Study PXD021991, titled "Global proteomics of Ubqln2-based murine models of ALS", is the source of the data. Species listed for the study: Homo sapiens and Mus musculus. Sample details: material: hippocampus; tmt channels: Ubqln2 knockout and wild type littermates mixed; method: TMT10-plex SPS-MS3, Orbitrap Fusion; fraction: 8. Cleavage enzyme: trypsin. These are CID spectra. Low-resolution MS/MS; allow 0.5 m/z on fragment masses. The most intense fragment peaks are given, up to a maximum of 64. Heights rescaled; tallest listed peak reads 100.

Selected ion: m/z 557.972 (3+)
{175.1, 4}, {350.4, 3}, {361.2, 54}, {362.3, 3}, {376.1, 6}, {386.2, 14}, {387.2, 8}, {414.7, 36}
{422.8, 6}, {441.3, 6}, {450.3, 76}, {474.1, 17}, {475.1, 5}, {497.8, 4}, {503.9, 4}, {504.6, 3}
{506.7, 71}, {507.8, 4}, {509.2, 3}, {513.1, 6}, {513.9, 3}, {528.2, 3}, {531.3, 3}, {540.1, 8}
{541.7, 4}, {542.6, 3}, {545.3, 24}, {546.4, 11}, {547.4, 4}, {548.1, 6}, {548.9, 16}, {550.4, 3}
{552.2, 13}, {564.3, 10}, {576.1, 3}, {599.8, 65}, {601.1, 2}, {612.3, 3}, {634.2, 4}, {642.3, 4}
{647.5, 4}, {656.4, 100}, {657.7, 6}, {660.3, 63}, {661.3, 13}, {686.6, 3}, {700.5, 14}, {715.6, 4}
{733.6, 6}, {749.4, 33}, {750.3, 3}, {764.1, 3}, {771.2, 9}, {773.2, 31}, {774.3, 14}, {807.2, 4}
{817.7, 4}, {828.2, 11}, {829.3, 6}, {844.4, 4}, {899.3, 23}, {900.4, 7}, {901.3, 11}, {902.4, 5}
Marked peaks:
m/z 656.4: b12++
m/z 450.3: b8++
m/z 506.7: b9++
m/z 599.8: b11++
m/z 660.3: y5
m/z 361.2: y2
m/z 414.7: b7++
m/z 749.4: b13++
m/z 773.2: y6
m/z 545.3: y4
m/z 899.3: b8
m/z 474.1: y3
m/z 700.5: b5
m/z 774.3: y6 isotope
m/z 386.2: b6++
m/z 552.2: precursor-H2O+++
m/z 661.3: y5 isotope
m/z 901.3: y8
m/z 828.2: b7
m/z 546.4: y4 isotope
m/z 771.2: b6
m/z 900.4: b8 isotope
m/z 422.8: y7++
m/z 829.3: b7 isotope
m/z 902.4: y8 isotope
m/z 475.1: y3 isotope
m/z 844.4: y7
m/z 175.1: y1
m/z 642.3: y5-H2O
m/z 362.3: y2 isotope
Rank 1: [TMT6plex]-GQLGDAGALDAIWR
Estimated probability: 99%
Not ruled out: -
Molecular formula: C71[13C]4H119N20[15N]O22
Intensity explained: 82%
Backbone bonds with an ion: 9 of 13
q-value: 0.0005
Protein: Tyrosine-protein phosphatase non-receptor type 23 (Ptpn23, Q6PB44)
Location: 1239-1252
Organism: Mus musculus